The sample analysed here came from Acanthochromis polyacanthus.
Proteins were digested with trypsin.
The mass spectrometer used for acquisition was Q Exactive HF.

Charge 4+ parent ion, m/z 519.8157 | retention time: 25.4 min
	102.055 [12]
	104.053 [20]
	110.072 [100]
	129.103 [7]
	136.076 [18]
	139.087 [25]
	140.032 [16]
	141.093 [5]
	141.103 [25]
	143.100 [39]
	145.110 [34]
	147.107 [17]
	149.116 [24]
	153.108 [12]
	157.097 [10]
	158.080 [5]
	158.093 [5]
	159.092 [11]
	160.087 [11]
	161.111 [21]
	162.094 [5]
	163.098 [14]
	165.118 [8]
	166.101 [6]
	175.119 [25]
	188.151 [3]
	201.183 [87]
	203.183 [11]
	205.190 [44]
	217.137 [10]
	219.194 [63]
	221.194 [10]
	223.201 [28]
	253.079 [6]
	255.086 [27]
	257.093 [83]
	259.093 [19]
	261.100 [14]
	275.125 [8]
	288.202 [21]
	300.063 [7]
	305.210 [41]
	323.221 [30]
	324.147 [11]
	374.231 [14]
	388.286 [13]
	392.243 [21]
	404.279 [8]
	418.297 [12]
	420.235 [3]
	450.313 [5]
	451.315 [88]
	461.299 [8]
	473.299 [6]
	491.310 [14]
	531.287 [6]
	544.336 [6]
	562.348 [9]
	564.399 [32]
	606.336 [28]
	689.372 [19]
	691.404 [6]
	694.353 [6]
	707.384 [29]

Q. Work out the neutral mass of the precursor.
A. The calculation (m/z − 1.00728) × 4 returns 2075.234 Da.

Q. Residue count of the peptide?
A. Number of residues: 10.

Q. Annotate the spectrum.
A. 451.315 [y1 +K(itraq8)]; 564.399 [y2 +I]; 392.243 [b1 +(itraq8)-S]; 491.310 [b2 +V]; 606.336 [b3 +D]; 707.384 [b4 +T]; 691.404 [b7²⁺ +LK(itraq8)E]; 473.299 [b2-H2O]; 689.372 [b4-H2O]; 102.055 [immonium E]; 104.053 [immonium M]; 305.210 [whole tag]

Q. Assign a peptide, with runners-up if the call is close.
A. (itraq8)-SVDTLK(itraq8)EMIK(itraq8) [confident, 99%]

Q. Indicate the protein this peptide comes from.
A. Pyruvate kinase (A0A3Q1FHT2), residues 58 to 67; number of other genes with the same peptide: 1.

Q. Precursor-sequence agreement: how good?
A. By calculation the m/z is 519.8180, which means an error of -4.4 ppm.